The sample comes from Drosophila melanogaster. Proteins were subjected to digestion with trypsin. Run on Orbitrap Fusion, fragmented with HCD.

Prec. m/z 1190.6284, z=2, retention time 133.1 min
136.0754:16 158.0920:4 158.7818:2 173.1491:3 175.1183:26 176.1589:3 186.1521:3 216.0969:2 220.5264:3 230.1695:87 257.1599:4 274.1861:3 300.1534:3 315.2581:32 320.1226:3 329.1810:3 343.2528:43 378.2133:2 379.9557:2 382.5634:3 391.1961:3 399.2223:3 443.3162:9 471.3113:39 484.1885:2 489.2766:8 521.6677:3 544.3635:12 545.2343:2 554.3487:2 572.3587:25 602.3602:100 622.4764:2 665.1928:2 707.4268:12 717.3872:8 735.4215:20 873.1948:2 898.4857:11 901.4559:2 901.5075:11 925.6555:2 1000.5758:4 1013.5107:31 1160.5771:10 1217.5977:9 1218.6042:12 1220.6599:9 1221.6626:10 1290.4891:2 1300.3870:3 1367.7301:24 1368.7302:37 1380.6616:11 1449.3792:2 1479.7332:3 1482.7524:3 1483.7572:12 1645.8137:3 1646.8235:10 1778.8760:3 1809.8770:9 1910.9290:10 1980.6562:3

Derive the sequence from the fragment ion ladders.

The precursor is at m/z 1190.6284, its charge is 2+, and its neutral mass is 2379.242 Da.

Start at 19.018 (water plus a proton) and follow the y series from the C-terminus:
y1 175.1183: +156.1005 = R
y2 274.1861: +99.0678 = V
y4 489.2766: +215.0905 = a gap that may be N + T, or Q + S (this step gives no order)
y5 602.3602: +113.0836 = L/I
y6 717.3872: +115.0270 = D
y8 901.5075: +184.1203 = a gap that may be A + L/I (this step gives no order)
y9 1000.5758: +99.0683 = V
y11 1220.6599: +220.0841 = a gap that may be G + Y (this step gives no order)
y12 1367.7301: +147.0702 = F
y13 1482.7524: +115.0223 = D
y14 1645.8137: +163.0613 = Y
Delta mass, final y ion to intact peptide (MH+): 734.44 = a gap of unknown composition

Reading from the N-terminal end, the b series starts at a proton (1.007):
b1 343.2528: +342.2455 = L/I with the terminal +229.16
b2 471.3113: +128.0585 = Q
b3 572.3587: +101.0474 = T
b4 735.4215: +163.0628 = Y
b5 898.4857: +163.0642 = Y
b6 1013.5107: +115.0250 = D
b7 1160.5771: +147.0664 = F
b8 1217.5977: +57.0206 = G
b9 1380.6616: +163.0639 = Y
b10 1479.7332: +99.0716 = V
b(n) 1778.8760: +299.1428 = a gap of unknown composition

These singly charged ions give only part of the sequence: (tmt)-LQTYYDFGYV[184.1203]DL[215.0905]VR. Mass does not tell L from I, so L stands for either.

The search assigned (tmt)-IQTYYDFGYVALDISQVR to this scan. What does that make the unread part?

The gap of 184.1203 is AL, calculated 184.121.
The gap of 215.0905 is SQ, calculated 215.091.
The whole peptide comes to 2379.231 Da, against 2379.242 measured.

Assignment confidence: probable
Assignments:
136.0754 → immonium Y
158.0920 → y1-NH3
175.1183 → y1
216.0969 → internal SQ
230.1695 → tag ion
257.1599 → y2-NH3
274.1861 → y2
300.1534 → internal ALD
315.2581 → a1
320.1226 → internal DFG
329.1810 → internal ISQ
343.2528 → b1
391.1961 → internal GYVA
399.2223 → internal VALD
443.3162 → a2
471.3113 → b2
489.2766 → y4
544.3635 → a3
554.3487 → b3-H2O
572.3587 → b3
602.3602 → y5
707.4268 → a4
717.3872 → y6
735.4215 → b4
898.4857 → b5
901.5075 → y8
1000.5758 → y9
1013.5107 → b6
1160.5771 → b7
1217.5977 → b8
1218.6042 → b8 M+1
1220.6599 → y11
1221.6626 → y11 M+1
1367.7301 → y12
1368.7302 → y12 M+1
1380.6616 → b9
1479.7332 → b10
1482.7524 → y13
1645.8137 → y14
1646.8235 → b12-NH3
1778.8760 → b13